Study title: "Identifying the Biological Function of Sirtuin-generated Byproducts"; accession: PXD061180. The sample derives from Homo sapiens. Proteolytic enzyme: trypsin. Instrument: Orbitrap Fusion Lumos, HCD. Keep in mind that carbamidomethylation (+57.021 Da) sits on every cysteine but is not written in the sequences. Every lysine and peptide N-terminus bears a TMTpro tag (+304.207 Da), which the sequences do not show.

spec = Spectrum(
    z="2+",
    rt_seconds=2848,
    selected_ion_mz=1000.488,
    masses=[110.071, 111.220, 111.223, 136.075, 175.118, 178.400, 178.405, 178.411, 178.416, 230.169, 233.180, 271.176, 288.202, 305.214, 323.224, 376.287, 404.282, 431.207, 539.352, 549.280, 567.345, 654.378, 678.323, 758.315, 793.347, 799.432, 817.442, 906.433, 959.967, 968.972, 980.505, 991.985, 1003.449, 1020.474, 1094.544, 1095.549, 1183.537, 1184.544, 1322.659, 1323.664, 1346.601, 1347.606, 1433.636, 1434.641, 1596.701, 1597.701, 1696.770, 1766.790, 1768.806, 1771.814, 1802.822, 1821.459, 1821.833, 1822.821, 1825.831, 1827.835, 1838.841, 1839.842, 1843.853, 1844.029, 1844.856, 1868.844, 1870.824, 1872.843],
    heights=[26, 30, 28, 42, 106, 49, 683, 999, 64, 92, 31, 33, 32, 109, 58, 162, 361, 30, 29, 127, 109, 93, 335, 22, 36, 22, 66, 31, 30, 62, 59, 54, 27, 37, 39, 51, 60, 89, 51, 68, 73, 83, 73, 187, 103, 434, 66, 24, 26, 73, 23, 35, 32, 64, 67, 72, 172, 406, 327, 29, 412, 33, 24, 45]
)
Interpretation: VYSYYNLDETCIR
Match probability: 0.99
PTMs: only the fixed ones | Formula: C83[13C]7H135N19[15N]2O28S | Monoisotopic mass: 1998.9682 Da | Bond coverage: 11 of 12 | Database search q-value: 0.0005 | Taxon: Bos taurus | Residues the ladder does not order: T10-C11
Annotated peaks:
ion	m/z
immonium Y	136.075
y(1)	175.118
y(2)-17	271.176
y(2)	288.202
intact tag	305.214
a(1)	376.287
b(1)	404.282
y(3)-17	431.207
a(2)	539.352
y(4)	549.280
b(2)	567.345
b(3)	654.378
y(5)	678.323
y(6)	793.347
b(4)-18	799.432
b(4)	817.442
y(7)	906.433
b(5)	980.505
prec-17(2+)	991.985
y(8)-17	1003.449
y(8)	1020.474
b(6)	1094.544
b(6)+i	1095.549
y(9)	1183.537
b(8)	1322.659
b(8)+i	1323.664
y(10)	1346.601
y(10)+i	1347.606
y(11)	1433.636
y(12)	1596.701